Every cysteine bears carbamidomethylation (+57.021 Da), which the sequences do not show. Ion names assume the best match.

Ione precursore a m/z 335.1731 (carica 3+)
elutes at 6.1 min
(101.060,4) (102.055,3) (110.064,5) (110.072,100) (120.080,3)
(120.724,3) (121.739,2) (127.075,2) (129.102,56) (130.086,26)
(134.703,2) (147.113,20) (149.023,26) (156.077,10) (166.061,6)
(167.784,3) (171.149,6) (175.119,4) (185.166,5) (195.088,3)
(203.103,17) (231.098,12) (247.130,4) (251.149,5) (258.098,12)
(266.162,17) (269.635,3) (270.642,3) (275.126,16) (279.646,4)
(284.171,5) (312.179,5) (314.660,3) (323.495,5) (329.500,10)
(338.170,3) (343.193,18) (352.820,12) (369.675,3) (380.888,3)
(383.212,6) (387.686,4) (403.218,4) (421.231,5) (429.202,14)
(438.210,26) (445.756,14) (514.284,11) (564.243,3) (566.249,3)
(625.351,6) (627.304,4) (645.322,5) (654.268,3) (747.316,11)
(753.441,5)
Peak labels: 102.055 imm E | 110.072 imm H | 129.102 y1-H2O | 130.086 y1-NH3 | 147.113 y1 | 266.162 y2-H2O | 279.646 y4++ | 284.171 y2 | 329.500 p-NH3+++ | 387.686 y6++ | 403.218 y3-H2O | 421.231 y3 | 429.202 b7++ | 438.210 y7++ | 566.249 b5-NH3 | 627.304 y5-H2O | 645.322 y5
Peptide call: KTESHHHK (near certain, 99%)
Mods: none | Mass error: -2.0 ppm | Bonds covered: 7 of 7 | Protein: Histone H2A type 1-A (H2AC1, Q96QV6) | Species: Homo sapiens | Neutral mass: 1002.497 Da | Residues whose order the peaks leave open: none

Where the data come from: Biological source: Homo sapiens. Sample conditions: material: ejaculated spermatozoa. Peptides were generated by digestion with trypsin. How were the ions fragmented? By HCD.